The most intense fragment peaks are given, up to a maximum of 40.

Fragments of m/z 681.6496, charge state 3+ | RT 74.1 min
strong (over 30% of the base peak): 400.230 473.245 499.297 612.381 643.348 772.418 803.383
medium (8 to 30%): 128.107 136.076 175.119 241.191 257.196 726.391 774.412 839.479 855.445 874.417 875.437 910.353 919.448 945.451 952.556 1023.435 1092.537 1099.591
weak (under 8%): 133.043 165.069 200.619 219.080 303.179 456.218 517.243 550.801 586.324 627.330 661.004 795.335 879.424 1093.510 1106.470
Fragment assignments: 133.043 [immonium C(cam)] | 136.076 [immonium Y] | 175.119 [y1] | 200.619 [y3++] | 303.179 [y2] | 400.230 [y3] | 499.297 [y4] | 517.243 [b4] | 612.381 [y5] | 772.418 [y6] | 795.335 [b6] | 855.445 [y7-CH4SO] | 910.353 [b7] | 919.448 [y7] | 1023.435 [b8] | 1106.470 [b9-H2O]
Top hit: KC[Carbamidomethyl]DLYDDLTM[Oxidation]C[Carbamidomethyl]IVPQR - 99%
Modified residues: carbamidomethylation on C2, oxidation on M10 and carbamidomethylation on C11
Chemical formula: C85H139N23O29S3
Precursor error: -0.1 ppm
Bonds covered: 11 of 15
Species: Drosophila melanogaster
Probable second peptide in the scan: VYIHNVLIM[Oxidation]AAC[Carbamidomethyl]GLPGGSR, charge 3, m/z 682.02; its peaks: 473.245 [y5] | 643.348 [y7] | 726.391 [b6] | 803.383 [y8] | 839.479 [b7] | 874.417 [y9] | 945.451 [y10] | 952.556 [b8] | 1099.591 [b9]

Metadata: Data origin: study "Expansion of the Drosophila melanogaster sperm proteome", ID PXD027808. The sample comes from Drosophila melanogaster. Sperm in LDS buffer with reducing agent, 1D SDS-PAGE, in-gel trypsin digestion; nano C18 EASY-spray column, 120 min acetonitrile gradient; Q Exactive, data-dependent Top 20 MS/MS. Experimental condition: strain: w1118; material: sperm from seminal vesicles; time: 7 days old; medium: cornmeal medium. Digestion of the proteins employed trypsin. Acquired on Q Exactive.